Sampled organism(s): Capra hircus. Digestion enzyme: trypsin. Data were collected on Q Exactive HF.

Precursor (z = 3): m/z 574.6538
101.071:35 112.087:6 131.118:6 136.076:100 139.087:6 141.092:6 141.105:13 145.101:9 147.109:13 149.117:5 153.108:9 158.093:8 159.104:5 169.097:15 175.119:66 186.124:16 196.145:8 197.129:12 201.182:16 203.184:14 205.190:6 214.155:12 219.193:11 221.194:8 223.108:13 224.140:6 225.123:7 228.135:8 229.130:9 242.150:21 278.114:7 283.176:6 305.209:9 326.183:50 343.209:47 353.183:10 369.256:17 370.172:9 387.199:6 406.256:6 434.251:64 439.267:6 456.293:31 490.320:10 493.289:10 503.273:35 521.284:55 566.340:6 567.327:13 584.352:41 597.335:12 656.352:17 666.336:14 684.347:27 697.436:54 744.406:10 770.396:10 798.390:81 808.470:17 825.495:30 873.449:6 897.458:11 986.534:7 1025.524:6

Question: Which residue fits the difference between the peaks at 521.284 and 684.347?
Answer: The spacing comes out at 163.063. That corresponds to tyrosine (Y), residue mass 163.063.

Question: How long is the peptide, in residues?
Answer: It has 12 residues.

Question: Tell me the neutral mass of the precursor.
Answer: Neutral mass: 1720.940 Da; formula: (m/z − 1.00728) × 3.

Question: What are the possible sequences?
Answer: {"(itraq8)-ESYNVQLQLPAR": "99%"}

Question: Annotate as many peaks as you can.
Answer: imm. Y = 136.08, b(4) = 798.39, y(1) = 175.12, b(1) = 434.25, b(2) = 521.28, y(6) = 697.44, y(3)-NH3 = 326.18, y(3) = 343.21, y(5) = 584.35, imm. Q = 101.07, b(2)-H2O = 503.27, y(4) = 456.29, y(7) = 825.50, b(3) = 684.35, int. QL = 242.15, y(7)-NH3 = 808.47, a(3) = 656.35, int. PA = 169.10, b(3)-H2O = 666.34, y(5)-NH3 = 567.33, int. QL-CO = 214.16, b(5) = 897.46, a(2) = 493.29, a(4) = 770.40, y(2)-NH3 = 229.13, int. VQ = 228.14, y(1)-NH3 = 158.09, int. YN = 278.11, y(4)-NH3 = 439.27, imm. R-NH3 = 112.09, b(6) = 1025.52, a(1) = 406.26

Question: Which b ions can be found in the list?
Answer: b1, b2, b3, b4, b5 and b6.